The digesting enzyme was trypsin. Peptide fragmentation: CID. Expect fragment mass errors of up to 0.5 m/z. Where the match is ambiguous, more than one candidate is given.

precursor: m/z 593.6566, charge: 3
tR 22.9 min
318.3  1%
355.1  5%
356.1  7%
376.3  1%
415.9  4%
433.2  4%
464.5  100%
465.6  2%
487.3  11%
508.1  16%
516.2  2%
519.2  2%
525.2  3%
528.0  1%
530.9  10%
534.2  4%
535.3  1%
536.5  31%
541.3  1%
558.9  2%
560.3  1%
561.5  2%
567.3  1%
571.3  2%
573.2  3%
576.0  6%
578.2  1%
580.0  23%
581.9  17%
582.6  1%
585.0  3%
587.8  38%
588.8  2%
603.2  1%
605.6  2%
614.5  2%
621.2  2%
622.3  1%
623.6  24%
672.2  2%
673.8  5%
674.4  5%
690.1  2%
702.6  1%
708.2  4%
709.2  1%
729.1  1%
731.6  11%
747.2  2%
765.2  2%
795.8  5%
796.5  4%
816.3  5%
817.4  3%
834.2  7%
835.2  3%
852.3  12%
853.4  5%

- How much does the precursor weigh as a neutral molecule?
  With 1.00728 as the proton mass, (m/z − 1.00728) × 3 = 1777.948 Da.

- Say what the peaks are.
  y4(2+) (464.5), y5(2+) (508.1), y6(2+) (536.5), y7(2+) (580.0), y8(2+) (623.6), y10(2+) (731.6), y11(2+) (795.8), y11(3+) (530.9), b4 (433.2), b5 (534.2), b6 (621.2), b7 (708.2), b9 (852.3), precursor-H2O(3+) (587.8), b5 isotope (535.3), b7 isotope (709.2), b9 isotope (853.4)

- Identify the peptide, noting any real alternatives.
  TSEDTSSGSPPK(tmt)K(tmt)
Chance of being right: 99%
Lower-ranked matches: none